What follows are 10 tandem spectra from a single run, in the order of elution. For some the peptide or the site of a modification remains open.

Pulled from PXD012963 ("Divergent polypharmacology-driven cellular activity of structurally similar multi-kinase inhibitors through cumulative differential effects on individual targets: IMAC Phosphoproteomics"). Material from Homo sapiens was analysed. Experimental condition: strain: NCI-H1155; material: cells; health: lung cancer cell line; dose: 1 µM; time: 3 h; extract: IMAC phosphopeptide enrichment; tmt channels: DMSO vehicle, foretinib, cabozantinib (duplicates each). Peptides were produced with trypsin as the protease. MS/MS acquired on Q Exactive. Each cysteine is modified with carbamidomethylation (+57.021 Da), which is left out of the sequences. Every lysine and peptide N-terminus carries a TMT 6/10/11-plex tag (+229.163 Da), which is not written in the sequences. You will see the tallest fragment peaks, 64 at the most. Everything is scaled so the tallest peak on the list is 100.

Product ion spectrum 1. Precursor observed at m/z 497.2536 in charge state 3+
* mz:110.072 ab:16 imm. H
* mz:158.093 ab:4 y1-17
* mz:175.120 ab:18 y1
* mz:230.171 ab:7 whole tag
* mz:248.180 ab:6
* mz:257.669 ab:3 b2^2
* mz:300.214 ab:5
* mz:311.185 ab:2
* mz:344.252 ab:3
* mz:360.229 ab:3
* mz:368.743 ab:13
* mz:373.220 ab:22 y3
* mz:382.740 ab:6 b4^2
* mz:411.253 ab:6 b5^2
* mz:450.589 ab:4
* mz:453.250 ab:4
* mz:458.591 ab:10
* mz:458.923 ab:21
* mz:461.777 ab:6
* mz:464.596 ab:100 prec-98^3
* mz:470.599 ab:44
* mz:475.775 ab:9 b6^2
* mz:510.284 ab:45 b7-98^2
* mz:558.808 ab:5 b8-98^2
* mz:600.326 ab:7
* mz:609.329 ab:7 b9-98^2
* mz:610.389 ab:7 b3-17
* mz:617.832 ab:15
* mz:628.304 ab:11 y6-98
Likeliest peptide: RQLHGES(ph)PTR (99%)

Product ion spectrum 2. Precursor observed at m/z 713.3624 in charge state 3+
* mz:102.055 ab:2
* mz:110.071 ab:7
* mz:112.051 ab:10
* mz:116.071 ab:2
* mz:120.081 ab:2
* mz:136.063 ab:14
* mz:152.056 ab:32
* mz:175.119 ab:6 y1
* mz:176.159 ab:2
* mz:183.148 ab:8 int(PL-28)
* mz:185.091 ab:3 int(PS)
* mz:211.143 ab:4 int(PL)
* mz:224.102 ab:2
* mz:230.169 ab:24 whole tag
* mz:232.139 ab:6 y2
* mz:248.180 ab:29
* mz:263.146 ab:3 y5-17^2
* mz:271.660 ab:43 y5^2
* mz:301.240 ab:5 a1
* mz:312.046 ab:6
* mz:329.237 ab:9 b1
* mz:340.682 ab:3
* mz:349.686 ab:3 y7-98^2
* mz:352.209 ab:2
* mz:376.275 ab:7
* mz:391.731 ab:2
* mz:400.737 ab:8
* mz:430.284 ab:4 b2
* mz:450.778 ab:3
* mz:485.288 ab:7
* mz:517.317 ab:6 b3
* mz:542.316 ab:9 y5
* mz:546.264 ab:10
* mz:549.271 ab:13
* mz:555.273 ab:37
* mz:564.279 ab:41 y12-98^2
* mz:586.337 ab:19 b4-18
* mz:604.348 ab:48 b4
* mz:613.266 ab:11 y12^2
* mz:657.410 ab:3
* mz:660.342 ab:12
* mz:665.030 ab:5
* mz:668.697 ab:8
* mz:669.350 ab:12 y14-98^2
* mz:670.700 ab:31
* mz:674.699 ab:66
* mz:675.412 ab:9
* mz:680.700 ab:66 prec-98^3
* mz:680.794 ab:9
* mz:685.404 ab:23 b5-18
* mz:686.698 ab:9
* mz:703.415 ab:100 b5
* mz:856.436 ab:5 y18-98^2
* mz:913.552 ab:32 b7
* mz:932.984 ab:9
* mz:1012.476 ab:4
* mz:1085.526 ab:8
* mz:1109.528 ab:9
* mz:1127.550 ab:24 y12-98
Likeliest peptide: VTSSVPLPSGSTSS(ph)PGRGR (85%); alternatively VTSSVPLPSGSTS(ph)SPGRGR (10%)
The fragments leave the site open.

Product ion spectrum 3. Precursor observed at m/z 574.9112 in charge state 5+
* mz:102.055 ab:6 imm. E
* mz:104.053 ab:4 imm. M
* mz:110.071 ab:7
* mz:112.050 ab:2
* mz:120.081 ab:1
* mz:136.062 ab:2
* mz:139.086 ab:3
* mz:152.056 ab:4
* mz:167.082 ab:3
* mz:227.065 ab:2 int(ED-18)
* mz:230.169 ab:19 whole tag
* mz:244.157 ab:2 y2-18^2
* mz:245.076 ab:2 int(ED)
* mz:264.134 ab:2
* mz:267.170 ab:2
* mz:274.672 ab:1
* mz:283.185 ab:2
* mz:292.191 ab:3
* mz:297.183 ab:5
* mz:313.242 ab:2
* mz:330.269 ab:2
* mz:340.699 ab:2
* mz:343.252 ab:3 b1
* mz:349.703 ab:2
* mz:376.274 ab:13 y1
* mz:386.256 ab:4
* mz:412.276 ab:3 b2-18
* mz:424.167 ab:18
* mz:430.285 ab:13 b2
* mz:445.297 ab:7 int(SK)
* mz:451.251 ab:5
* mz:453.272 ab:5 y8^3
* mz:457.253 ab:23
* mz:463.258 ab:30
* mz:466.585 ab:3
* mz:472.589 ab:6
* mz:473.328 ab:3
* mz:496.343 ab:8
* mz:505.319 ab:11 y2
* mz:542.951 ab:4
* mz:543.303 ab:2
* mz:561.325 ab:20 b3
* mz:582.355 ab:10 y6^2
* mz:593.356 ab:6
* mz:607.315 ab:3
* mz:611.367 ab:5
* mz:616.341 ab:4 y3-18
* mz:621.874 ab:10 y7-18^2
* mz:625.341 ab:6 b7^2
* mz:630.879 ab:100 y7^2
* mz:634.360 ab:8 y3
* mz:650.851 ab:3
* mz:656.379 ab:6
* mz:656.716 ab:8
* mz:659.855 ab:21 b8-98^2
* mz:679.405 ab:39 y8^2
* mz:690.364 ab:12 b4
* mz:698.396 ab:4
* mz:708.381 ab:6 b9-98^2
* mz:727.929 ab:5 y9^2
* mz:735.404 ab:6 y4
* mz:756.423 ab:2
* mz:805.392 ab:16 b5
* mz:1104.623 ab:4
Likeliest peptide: LSMEDSKS(ph)PPPKATEEK (95%)

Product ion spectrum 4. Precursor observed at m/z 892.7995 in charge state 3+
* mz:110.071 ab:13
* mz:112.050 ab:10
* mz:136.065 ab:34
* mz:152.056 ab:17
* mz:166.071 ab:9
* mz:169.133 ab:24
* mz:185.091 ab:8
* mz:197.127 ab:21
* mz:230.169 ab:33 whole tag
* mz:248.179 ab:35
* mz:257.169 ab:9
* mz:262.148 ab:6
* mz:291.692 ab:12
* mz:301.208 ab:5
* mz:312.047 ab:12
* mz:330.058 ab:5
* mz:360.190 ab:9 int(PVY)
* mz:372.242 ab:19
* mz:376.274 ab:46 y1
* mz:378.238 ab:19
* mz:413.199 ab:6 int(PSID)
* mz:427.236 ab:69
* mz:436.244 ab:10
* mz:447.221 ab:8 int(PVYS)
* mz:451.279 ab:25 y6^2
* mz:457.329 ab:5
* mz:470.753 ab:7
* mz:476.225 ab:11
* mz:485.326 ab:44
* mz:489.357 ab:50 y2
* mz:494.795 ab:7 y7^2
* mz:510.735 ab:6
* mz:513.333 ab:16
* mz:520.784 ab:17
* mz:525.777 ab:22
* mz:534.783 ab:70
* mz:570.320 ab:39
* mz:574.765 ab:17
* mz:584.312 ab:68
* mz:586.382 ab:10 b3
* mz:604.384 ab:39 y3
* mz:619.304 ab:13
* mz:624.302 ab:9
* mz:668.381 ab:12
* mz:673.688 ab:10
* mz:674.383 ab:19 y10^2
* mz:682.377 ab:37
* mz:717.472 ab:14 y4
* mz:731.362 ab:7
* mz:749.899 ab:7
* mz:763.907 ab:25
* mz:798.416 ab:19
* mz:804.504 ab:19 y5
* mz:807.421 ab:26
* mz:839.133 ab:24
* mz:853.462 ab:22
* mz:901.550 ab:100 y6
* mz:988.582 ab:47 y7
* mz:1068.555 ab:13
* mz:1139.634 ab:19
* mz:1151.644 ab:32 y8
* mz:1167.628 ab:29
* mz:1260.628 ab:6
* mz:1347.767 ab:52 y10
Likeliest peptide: RSLSM(ox)DS(ph)QVPVYSPSIDLK (75%); alternatively RSLS(ph)M(ox)DSQVPVYSPSIDLK (20%); alternatively RS(ph)LSM(ox)DSQVPVYSPSIDLK (5%)
The fragments leave the site open.

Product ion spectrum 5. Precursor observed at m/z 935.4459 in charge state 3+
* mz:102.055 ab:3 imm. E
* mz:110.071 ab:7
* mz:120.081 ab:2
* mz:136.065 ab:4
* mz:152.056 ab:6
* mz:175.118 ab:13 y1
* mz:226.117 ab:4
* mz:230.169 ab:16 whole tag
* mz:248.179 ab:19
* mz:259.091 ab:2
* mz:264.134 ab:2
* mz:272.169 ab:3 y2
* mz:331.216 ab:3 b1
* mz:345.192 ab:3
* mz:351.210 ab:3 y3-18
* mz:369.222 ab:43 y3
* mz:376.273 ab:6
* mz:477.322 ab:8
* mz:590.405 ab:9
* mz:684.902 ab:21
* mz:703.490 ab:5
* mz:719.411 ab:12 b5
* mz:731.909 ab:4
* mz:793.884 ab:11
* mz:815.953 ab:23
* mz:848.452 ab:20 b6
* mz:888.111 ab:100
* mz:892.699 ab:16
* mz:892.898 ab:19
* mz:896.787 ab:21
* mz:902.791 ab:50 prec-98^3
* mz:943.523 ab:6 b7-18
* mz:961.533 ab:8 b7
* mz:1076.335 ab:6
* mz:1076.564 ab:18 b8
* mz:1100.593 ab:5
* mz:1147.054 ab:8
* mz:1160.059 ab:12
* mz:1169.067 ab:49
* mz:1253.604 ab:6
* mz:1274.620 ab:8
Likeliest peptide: TSSTLEIDTEELTSTSSRTS(ph)PPR (60%); alternatively TSSTLEIDTEELTSTSS(ph)RTSPPR (5%); alternatively TSSTLEIDTEELTSTS(ph)SRTSPPR (5%); alternatively TSSTLEIDTEELTS(ph)TSSRTSPPR (5%); alternatively none of these (25%)
The fragments leave the site open.

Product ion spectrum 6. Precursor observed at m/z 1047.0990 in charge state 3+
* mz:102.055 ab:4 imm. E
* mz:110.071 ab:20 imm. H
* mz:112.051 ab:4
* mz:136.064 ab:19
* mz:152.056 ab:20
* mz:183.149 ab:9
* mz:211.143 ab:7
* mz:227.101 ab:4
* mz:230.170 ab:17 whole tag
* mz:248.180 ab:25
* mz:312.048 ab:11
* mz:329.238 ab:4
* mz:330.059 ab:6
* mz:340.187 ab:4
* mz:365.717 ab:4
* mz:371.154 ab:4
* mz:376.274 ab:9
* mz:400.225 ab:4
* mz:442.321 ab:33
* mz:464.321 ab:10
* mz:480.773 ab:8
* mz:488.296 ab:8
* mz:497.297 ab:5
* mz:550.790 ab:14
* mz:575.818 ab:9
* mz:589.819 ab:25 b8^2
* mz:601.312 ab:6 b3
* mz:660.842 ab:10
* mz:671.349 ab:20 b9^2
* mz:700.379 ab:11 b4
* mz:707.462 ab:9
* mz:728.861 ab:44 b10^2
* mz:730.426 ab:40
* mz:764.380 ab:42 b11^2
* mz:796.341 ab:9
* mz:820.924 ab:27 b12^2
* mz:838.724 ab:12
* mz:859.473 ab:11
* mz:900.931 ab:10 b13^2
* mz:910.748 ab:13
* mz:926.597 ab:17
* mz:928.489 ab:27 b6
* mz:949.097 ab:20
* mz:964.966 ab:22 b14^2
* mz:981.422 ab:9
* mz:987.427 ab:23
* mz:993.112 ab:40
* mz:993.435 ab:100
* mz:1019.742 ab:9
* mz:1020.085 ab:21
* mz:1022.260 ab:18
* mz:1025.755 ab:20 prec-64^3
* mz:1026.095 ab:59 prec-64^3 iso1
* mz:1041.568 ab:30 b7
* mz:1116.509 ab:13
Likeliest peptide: ENQVVELHYDAICQY(ph)M(ox)GPSDTDDD (45%); alternatively ENQVVELHYDAICQYM(ox)GPS(ph)DTDDD (25%); alternatively ENQVVELHYDAICQYM(ox)GPSDT(ph)DDD (15%)
The fragments leave the site open.

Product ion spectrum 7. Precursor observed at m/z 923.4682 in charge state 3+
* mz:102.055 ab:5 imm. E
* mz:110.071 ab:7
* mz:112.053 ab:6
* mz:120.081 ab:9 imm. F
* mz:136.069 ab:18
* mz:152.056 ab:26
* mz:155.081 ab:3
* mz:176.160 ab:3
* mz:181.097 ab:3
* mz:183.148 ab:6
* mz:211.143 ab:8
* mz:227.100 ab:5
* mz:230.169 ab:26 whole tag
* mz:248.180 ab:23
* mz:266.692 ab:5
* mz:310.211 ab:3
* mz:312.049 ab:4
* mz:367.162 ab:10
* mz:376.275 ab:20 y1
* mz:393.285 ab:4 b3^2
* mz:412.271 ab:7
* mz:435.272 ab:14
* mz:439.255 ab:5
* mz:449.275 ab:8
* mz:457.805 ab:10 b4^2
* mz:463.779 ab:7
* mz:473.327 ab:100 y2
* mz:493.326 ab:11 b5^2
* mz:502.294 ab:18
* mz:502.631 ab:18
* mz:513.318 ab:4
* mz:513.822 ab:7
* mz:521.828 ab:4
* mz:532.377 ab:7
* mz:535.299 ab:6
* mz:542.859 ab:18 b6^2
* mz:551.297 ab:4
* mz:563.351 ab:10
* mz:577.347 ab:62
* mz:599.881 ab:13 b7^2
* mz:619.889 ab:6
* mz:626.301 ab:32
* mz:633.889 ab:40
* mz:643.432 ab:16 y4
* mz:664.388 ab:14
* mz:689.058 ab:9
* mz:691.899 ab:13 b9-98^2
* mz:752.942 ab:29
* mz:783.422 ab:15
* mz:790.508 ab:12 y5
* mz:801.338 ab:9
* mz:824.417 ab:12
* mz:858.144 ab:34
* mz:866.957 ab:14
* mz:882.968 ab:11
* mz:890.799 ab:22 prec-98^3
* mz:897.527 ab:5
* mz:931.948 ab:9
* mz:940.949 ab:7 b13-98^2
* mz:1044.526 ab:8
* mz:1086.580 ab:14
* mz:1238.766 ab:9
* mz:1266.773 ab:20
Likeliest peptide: KVVEAVNS(ph)DSDS(ph)EFGIPK (45%); alternatively KVVEAVNS(ph)DS(ph)DSEFGIPK (40%); alternatively KVVEAVNSDS(ph)DS(ph)EFGIPK (15%)
The fragments leave the site open.

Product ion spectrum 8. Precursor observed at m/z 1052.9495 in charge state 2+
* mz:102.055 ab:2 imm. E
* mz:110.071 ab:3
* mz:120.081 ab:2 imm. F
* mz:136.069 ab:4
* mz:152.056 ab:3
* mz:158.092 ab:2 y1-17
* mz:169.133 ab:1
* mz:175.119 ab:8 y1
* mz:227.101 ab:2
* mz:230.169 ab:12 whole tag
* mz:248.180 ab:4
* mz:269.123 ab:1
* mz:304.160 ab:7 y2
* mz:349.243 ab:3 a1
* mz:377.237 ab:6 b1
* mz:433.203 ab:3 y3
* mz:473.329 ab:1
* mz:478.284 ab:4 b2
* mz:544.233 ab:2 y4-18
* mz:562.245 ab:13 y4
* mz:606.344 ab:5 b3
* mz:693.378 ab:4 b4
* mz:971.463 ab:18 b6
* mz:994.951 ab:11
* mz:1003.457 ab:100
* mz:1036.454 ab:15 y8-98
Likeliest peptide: FTQSYDYLT(ph)DEEER (98%)

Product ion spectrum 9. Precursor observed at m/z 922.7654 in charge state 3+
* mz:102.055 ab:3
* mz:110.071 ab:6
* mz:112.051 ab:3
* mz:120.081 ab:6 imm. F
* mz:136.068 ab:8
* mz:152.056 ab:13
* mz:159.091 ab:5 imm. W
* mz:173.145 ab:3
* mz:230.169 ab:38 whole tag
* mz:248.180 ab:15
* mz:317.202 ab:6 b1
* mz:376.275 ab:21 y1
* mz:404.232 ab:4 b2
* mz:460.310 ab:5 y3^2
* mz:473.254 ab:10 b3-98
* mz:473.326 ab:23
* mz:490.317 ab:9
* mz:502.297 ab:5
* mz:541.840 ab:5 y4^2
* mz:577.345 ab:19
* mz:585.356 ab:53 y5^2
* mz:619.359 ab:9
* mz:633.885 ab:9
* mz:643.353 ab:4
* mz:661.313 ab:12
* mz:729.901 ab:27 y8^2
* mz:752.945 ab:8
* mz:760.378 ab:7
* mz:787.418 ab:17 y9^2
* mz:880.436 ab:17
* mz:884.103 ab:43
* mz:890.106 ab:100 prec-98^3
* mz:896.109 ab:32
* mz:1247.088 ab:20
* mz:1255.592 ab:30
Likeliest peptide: SSS(ph)FSSWDDSSDSYWKK (50%); alternatively SSSFS(ph)SWDDSSDSYWKK (25%); alternatively SSSFSS(ph)WDDSSDSYWKK (10%); alternatively SS(ph)SFSSWDDSSDSYWKK (10%)
The fragments leave the site open.

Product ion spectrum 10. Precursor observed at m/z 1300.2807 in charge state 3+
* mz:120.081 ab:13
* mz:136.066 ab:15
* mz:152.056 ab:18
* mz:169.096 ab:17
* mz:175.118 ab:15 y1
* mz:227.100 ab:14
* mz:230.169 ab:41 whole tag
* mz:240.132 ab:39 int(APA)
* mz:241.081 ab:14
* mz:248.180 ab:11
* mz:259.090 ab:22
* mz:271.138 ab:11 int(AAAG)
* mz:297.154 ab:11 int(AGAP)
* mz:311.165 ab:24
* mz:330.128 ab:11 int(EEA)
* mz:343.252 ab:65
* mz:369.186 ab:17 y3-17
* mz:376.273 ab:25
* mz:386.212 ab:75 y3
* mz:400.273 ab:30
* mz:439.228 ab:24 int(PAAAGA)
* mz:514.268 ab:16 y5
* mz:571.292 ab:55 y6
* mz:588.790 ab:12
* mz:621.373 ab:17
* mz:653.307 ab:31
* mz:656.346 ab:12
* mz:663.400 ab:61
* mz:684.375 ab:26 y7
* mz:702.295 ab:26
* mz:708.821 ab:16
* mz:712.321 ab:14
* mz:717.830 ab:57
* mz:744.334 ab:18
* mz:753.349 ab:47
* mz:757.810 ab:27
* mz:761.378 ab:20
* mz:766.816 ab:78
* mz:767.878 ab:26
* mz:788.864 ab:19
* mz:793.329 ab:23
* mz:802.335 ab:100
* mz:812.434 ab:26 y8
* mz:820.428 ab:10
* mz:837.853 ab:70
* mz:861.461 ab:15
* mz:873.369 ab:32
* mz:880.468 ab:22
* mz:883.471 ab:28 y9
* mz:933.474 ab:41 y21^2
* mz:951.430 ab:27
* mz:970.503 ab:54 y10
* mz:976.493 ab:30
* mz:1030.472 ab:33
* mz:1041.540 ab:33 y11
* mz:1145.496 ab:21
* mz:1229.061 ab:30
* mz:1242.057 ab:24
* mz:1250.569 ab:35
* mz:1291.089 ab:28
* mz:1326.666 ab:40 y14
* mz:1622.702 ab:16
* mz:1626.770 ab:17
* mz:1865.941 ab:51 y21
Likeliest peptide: MGPPS(ph)PGDDEEEAAAAAGAPAAAGATGDLASAQLGGAPNR (90%)